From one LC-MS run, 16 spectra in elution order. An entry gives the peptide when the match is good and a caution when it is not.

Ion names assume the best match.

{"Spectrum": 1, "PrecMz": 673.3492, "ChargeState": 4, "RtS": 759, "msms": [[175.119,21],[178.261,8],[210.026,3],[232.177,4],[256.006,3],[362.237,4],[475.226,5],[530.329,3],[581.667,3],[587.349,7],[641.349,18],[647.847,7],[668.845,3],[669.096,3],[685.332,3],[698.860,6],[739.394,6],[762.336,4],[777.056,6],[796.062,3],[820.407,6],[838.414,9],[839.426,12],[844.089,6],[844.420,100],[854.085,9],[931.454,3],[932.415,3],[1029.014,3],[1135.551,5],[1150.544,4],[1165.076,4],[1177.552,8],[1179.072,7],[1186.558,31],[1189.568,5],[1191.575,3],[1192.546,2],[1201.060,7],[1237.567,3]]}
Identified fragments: none
Match: none found

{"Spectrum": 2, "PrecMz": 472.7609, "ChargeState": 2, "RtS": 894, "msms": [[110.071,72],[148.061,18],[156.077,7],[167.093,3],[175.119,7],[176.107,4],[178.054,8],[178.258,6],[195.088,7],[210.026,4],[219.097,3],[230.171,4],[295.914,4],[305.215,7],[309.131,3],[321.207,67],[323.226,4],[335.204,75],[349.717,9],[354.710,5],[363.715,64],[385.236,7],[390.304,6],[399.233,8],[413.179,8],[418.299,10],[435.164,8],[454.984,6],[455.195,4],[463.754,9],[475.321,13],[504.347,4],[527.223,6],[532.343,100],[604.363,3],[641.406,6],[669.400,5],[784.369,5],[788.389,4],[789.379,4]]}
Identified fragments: {"110.071": "imm H", "148.061": "y1", "167.093": "internal GH-CO", "195.088": "internal GH", "219.097": "y2", "305.215": "whole tag", "309.131": "internal GGHG", "335.204": "b4^2", "354.710": "b5-H2O^2", "363.715": "b5^2", "390.304": "a1", "399.233": "b6^2", "413.179": "y4", "418.299": "b1", "463.754": "precursor-H2O^2", "475.321": "b2", "504.347": "a3", "527.223": "y6", "532.343": "b3", "641.406": "a4", "669.400": "b4"}
Match: (+304.21)-IGGHGAE
Probability: 98%
Matched intensity: 72%

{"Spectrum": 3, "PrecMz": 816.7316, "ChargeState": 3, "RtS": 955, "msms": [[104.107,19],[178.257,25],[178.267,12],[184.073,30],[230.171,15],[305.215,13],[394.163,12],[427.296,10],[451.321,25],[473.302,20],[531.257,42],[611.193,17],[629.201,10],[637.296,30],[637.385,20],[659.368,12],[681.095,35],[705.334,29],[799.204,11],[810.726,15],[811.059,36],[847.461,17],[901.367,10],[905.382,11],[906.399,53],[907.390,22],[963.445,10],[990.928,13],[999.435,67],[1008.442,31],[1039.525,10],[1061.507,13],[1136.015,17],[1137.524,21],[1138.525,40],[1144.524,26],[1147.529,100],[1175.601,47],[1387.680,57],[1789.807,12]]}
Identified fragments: {"305.215": "whole tag", "451.321": "y1", "531.257": "y7^2", "637.296": "y9^2", "637.385": "y3", "810.726": "precursor-H2O^3", "811.059": "precursor-NH3^3", "847.461": "b4", "906.399": "b13^2", "990.928": "b15-NH3^2", "999.435": "b15^2", "1061.507": "y7", "1175.601": "b7", "1387.680": "b9"}
Match: (+304.21)-QREEQAEPDGTEDADK(+304.21) + a sodium ion in place of a proton (+21.982 Da) (site open)
Probability: 40%

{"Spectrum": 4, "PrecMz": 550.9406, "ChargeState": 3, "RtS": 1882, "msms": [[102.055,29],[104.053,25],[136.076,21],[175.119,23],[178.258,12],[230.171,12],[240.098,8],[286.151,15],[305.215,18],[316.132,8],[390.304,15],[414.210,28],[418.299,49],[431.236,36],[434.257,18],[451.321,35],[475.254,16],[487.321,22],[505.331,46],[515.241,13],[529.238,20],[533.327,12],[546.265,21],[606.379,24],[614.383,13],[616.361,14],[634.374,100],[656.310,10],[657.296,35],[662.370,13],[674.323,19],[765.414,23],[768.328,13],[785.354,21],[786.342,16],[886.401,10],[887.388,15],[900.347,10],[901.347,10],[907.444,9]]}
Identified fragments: {"102.055": "imm E", "104.053": "imm M", "175.119": "y1", "240.098": "internal E(-18.01)Q", "286.151": "y2-NH3", "305.215": "whole tag", "390.304": "a1", "414.210": "y3-NH3", "418.299": "b1", "431.236": "y3", "487.321": "b2-H2O", "505.331": "b2", "529.238": "y4-NH3", "546.265": "y4", "606.379": "a3", "616.361": "b3-H2O", "634.374": "b3", "656.310": "y5-H2O", "657.296": "y5-NH3", "674.323": "y5", "765.414": "b4", "768.328": "y6-NH3", "785.354": "y6", "886.401": "y7"}
Match: (+304.21)-LSEMTE(-18.01)QDQQR
Probability: 75%
Alternatives: (+304.21)-LSEMT(-18.01)EQDQQR (prob. 15%)
The doubt is over which residue is modified.
Protein's organism: Mus musculus

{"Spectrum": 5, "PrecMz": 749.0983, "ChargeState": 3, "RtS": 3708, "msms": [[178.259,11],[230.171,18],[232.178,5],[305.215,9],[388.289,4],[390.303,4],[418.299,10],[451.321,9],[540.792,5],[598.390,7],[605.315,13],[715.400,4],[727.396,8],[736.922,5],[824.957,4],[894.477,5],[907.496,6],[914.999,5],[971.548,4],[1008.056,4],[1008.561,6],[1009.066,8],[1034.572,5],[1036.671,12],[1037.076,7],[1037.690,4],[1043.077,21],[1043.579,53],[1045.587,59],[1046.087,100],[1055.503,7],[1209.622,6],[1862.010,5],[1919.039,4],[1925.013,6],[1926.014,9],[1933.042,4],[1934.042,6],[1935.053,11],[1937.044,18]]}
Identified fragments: {"305.215": "whole tag", "390.303": "a1", "418.299": "b1", "451.321": "y1", "598.390": "y2", "605.315": "y8^2", "715.400": "b8^2", "1036.671": "b4", "1209.622": "y8"}
Match: (+304.21)-IAK(+304.21)DEGANAFFK(+304.21) and a sodium ion in place of a proton (+21.982 Da), position not fixed by the fragments
Probability: 40%

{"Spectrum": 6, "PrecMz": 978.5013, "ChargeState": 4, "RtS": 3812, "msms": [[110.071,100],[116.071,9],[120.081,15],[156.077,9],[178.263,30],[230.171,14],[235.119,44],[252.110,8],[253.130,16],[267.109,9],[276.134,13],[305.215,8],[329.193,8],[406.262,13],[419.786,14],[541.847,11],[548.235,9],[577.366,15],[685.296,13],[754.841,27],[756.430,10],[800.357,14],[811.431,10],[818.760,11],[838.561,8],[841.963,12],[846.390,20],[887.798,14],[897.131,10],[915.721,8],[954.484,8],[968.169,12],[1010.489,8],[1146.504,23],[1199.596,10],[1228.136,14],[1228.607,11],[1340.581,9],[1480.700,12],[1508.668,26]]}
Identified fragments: none
Match: no peptide assigned

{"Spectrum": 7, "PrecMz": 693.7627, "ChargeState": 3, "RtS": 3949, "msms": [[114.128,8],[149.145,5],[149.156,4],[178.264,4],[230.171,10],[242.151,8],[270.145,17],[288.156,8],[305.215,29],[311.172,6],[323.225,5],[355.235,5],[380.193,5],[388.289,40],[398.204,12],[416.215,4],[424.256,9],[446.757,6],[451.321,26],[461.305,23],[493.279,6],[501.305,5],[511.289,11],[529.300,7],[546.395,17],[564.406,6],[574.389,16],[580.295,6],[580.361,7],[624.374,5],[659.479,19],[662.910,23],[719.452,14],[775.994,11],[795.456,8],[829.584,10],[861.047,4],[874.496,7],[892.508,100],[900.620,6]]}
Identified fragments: {"242.151": "internal IAG", "270.145": "b3-H2O", "288.156": "b3", "305.215": "whole tag", "355.235": "internal IAGL", "398.204": "b5-H2O", "416.215": "b5", "446.757": "y5^2", "451.321": "y1", "501.305": "a6", "511.289": "b6-H2O", "529.300": "b6", "546.395": "internal LK(+304.21)", "580.361": "y2", "624.374": "b7-H2O", "659.479": "internal LLK(+304.21)", "662.910": "y6^2", "719.452": "y7^2", "775.994": "y8^2", "795.456": "y4", "861.047": "y10^2", "874.496": "y5-H2O", "892.508": "y5"}
Match: SSIAGLLLK(+304.21)PTNEK(+304.21)
Probability: 99%
Matched intensity: 68% | Protein's organism: Mus musculus

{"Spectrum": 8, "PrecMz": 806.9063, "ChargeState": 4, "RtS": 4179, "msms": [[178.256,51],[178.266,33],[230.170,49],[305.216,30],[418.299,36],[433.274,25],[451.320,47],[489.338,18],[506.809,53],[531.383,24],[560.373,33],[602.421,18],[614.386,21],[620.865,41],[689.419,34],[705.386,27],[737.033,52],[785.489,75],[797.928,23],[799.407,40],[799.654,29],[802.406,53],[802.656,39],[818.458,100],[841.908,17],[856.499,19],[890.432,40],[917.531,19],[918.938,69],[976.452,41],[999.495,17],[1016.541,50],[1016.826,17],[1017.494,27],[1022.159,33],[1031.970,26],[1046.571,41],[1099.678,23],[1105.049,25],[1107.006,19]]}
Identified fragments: {"305.216": "whole tag", "451.320": "y1", "489.338": "b2", "560.373": "b3", "689.419": "b4", "802.406": "precursor-H2O^4", "802.656": "precursor-H2O^4 13C", "818.458": "b5", "841.908": "y12^2", "890.432": "y13^2", "917.531": "b6", "918.938": "y14^2", "976.452": "y15^2", "1031.970": "y16-NH3^2", "1046.571": "b7"}
Match: (+304.21)-ALAEEVEVQDGPND(-18.01)DGEMFMRPGK(+304.21)
Probability: 15%
Alternatives: (+304.21)-ALAEEVEVQDGPNDD(-18.01)GEMFMRPGK(+304.21) (prob. 15%); (+304.21)-ALAEEVEVQDGPNDDGE(-18.01)MFMRPGK(+304.21) (prob. 10%)
The doubt is over which residue is modified.

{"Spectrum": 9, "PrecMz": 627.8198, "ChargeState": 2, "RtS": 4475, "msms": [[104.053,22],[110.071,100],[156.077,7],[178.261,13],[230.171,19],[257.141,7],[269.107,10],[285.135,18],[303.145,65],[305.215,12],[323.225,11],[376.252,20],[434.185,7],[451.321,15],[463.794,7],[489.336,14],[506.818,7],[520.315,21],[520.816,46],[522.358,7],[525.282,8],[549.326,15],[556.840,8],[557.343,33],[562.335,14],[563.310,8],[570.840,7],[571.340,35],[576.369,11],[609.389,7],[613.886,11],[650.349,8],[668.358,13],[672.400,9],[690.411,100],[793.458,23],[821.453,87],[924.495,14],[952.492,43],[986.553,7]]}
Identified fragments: {"104.053": "imm M", "110.071": "imm H", "269.107": "internal MH", "285.135": "y2-H2O", "303.145": "y2", "305.215": "whole tag", "376.252": "b1", "434.185": "y3", "489.336": "b2", "576.369": "b3", "672.400": "b4-H2O", "690.411": "b4", "793.458": "a5", "821.453": "b5", "924.495": "a6", "952.492": "b6"}
Match: (+304.21)-ALSNMMHF
Probability: 99%
Matched intensity: 63% | Protein's organism: Mus musculus

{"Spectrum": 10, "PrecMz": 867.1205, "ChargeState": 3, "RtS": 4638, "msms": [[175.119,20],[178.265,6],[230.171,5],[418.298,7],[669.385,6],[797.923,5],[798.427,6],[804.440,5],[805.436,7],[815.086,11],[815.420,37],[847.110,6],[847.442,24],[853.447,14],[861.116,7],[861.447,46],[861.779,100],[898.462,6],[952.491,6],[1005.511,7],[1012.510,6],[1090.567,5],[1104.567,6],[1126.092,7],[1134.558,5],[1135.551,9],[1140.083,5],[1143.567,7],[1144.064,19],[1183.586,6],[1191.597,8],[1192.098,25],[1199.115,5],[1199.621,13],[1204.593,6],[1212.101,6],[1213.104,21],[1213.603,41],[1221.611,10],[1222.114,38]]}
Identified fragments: none
Match: none found

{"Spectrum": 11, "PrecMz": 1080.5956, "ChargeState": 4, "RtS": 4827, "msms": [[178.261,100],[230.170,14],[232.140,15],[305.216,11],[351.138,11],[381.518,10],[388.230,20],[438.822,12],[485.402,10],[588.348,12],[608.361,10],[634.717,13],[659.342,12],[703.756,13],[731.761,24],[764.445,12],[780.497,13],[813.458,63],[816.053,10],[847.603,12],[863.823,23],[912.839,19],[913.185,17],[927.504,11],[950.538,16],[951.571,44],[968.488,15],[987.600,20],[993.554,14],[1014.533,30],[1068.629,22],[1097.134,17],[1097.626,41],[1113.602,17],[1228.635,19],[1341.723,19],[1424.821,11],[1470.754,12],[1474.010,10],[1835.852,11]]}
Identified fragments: {"232.140": "y2", "305.216": "whole tag", "388.230": "y4", "588.348": "y6", "634.717": "b11^3", "731.761": "b14^3", "780.497": "b8^2", "813.458": "y8", "927.504": "y9", "951.571": "b11^2", "1014.533": "y10", "1068.629": "b13^2", "1097.134": "b14^2", "1097.626": "b14^2 13C", "1113.602": "y11", "1228.635": "y12", "1341.723": "y13", "1470.754": "y14"}
Match: (+304.21)-RLITK(+304.21)PQNLNDAYGPPSNFLEIDVSNPQTVGVGR via the M+1 peak
Probability: 90%
Matched intensity: 51% | Protein's organism: Mus musculus

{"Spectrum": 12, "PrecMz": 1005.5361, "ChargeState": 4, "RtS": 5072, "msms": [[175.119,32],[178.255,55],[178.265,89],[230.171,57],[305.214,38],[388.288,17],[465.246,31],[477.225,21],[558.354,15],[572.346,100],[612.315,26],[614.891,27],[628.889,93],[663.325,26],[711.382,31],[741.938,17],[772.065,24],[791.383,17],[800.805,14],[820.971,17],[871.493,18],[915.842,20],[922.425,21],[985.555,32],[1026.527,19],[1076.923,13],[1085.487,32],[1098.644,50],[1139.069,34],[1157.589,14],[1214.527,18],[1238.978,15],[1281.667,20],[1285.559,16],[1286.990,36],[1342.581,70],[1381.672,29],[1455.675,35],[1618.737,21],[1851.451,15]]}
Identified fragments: {"175.119": "y1", "305.214": "whole tag", "465.246": "b1", "477.225": "y4", "572.346": "b4^2", "612.315": "b2", "628.889": "b5^2", "663.325": "y6", "711.382": "b3", "741.938": "b7^2", "791.383": "y7", "800.805": "b13^3", "820.971": "b9^2", "871.493": "b10^2", "922.425": "y8", "1085.487": "y9", "1139.069": "y17^2", "1214.527": "y10", "1285.559": "y11", "1342.581": "y12", "1381.672": "y22^2", "1455.675": "y13", "1618.737": "y14"}
Match: (+304.21)-C(+57.02)FVK(+304.21)LPEGTTPEK(+304.21)YLGAEYMQSVGNMR via the M+1 peak
Probability: 99%
Matched intensity: 59% | Protein's organism: Mus musculus

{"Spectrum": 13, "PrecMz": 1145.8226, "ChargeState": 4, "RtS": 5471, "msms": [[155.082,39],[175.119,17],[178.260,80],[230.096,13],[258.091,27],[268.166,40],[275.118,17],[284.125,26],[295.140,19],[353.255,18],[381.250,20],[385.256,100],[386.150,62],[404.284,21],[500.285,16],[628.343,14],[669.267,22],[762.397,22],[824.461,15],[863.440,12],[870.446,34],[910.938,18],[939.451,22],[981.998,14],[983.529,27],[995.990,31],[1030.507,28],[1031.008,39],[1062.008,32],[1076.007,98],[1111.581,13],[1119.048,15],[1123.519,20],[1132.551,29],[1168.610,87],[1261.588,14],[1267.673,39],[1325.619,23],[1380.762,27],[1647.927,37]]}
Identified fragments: {"155.082": "internal PG", "175.119": "y1", "230.096": "internal PC(+57.02)-CO", "258.091": "internal PC(+57.02)", "268.166": "internal PGL", "284.125": "internal PGE", "381.250": "internal PGLL", "385.256": "y3", "386.150": "internal PC(+57.02)Q", "404.284": "b1", "500.285": "y4", "628.343": "y5", "669.267": "internal PC(+57.02)QPGE", "762.397": "b4", "824.461": "y15^2", "863.440": "b5", "870.446": "y7", "910.938": "b13^2", "939.451": "b14^2", "983.529": "y8", "995.990": "b15^2", "1076.007": "b16^2", "1111.581": "y9", "1123.519": "b7", "1132.551": "b17^2", "1168.610": "y10", "1267.673": "y11", "1380.762": "y12", "1647.927": "y15"}
Match: (+304.21)-VNEDTMEPLRDSEGLC(+57.02)IPC(+57.02)QPGEPGLLVGQINQQDPLR via the M+1 peak
Probability: 95%
Matched intensity: 76% | Protein's organism: Mus musculus

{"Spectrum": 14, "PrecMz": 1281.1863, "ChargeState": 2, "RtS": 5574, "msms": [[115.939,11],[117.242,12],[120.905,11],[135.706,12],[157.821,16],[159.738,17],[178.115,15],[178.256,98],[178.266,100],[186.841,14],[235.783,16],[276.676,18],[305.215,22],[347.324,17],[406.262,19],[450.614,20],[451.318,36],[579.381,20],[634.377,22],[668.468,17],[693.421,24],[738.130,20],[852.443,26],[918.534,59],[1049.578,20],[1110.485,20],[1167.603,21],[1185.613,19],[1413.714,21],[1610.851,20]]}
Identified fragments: {"305.215": "whole tag", "406.262": "b1", "451.318": "y1", "579.381": "y2", "634.377": "b3", "693.421": "y3", "852.443": "b4", "918.534": "y5", "1049.578": "y6", "1167.603": "b7-H2O", "1185.613": "b7", "1413.714": "b9", "1610.851": "y11"}
Match: (+304.21)-TIDW(+31.99)VSFVEVMPQNQK(+304.21)
Probability: 90%
Matched intensity: 43% | Protein's organism: Mus musculus

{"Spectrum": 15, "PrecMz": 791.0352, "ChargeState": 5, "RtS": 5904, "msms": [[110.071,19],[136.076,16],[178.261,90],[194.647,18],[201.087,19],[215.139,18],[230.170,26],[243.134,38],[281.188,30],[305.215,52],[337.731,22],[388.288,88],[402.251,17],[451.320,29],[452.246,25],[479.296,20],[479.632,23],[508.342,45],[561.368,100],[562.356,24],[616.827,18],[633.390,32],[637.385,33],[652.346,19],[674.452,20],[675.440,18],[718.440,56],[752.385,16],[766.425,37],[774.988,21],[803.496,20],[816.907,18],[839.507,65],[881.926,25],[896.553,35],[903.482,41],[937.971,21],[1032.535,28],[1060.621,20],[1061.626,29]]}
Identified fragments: {"110.071": "imm H", "201.087": "internal EA", "215.139": "internal LE-CO", "243.134": "internal LE", "281.188": "b2^2", "305.215": "whole tag", "337.731": "b3^2", "402.251": "b4^2", "451.320": "y1", "452.246": "y5^2", "479.296": "b7^3", "479.632": "b7^3 13C", "508.342": "y2", "561.368": "b2", "562.356": "internal EK(+304.21)", "616.827": "y8^2", "633.390": "internal AEK(+304.21)", "637.385": "y3", "652.346": "y9^2", "674.452": "b3", "675.440": "internal EK(+304.21)L", "718.440": "b7^2", "752.385": "y11^2", "766.425": "y4", "774.988": "b8^2", "803.496": "b4", "816.907": "y12^2", "839.507": "b9^2", "903.482": "y5", "937.971": "y14^2", "1032.535": "y6"}
Match: K(+304.21)QLEAEK(+304.21)LELQSALEEAEASLEHEEGK(+304.21)
Probability: 80%
Alternatives: (+304.21)-KQLEAEK(+304.21)LELQSALEEAEASLEHEEGK(+304.21) (prob. 15%)
The doubt is over which residue is modified.
Protein's organism: Mus musculus

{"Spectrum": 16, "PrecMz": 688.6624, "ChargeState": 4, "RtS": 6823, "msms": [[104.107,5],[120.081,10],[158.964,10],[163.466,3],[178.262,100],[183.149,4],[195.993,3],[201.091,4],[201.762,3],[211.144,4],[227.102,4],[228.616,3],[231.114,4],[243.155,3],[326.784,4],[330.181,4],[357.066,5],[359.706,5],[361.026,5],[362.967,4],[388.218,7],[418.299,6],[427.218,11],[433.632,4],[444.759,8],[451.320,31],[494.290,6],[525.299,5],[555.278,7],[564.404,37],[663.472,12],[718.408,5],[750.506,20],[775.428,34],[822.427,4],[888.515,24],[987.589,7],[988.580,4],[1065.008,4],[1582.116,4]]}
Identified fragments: {"120.081": "imm F", "183.149": "internal LP-CO", "211.144": "internal LP", "418.299": "b1", "427.218": "internal PLTD", "451.320": "y1", "555.278": "internal PLTDQ", "564.404": "y2", "663.472": "y3", "718.408": "b4", "750.506": "y4", "775.428": "b5", "888.515": "b6", "987.589": "b7"}
Match: (+304.21)-LN(+0.98)GQGLVFTLPLTDQVSVIK(+304.21)
Probability: 80%
Alternatives: (+304.21)-LNGQ(+0.98)GLVFTLPLTDQVSVIK(+304.21) (prob. 5%)
The doubt is over which residue is modified.
Protein's organism: Mus musculus

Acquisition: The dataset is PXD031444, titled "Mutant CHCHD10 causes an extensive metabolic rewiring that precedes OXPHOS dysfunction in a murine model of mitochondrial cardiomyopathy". Sample origin: Mus musculus. Experimental condition: material: heart. Cleavage enzyme: trypsin. Instrument and fragmentation method: Orbitrap Fusion Lumos, HCD.